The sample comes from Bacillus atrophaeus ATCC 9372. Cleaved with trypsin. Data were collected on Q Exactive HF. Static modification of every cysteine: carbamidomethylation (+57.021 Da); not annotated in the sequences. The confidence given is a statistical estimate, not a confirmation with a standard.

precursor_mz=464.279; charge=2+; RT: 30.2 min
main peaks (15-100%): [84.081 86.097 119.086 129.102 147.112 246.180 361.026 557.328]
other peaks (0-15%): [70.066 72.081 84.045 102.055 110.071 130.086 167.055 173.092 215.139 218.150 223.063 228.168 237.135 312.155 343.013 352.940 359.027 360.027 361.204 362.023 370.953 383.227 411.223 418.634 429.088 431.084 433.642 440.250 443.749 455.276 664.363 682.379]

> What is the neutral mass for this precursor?
Neutral mass: 926.543 Da; formula: (m/z − 1.00728) × 2.

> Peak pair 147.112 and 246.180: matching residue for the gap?
Measured gap 99.068 versus residue mass 99.068: a match to valine (V).

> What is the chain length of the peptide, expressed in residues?
8 residues in total.

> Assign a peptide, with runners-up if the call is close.
- ELKPVDVK | very strong, 98%

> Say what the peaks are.
129.102 [y1-H2O], 246.180 [y2], 147.112 [y1], 557.328 [y5], 84.081 [imm K-NH3], 86.097 [imm L/I], 455.276 [precursor-H2O^2], 664.363 [b6-H2O], 130.086 [y1-NH3], 312.155 [internal-PVD], 102.055 [a1], 215.139 [a2], 72.081 [imm V], 84.045 [imm E-H2O], 228.168 [y2-H2O], 411.223 [internal-PVDV], 70.066 [imm P], 440.250 [internal-KPVD], 361.204 [y3], 682.379 [b6]

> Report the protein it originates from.
UDP-N-acetylglucosamine 1-carboxyvinyltransferase (murA, A0ABM5M284), residues 288 to 295.

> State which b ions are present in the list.
b6.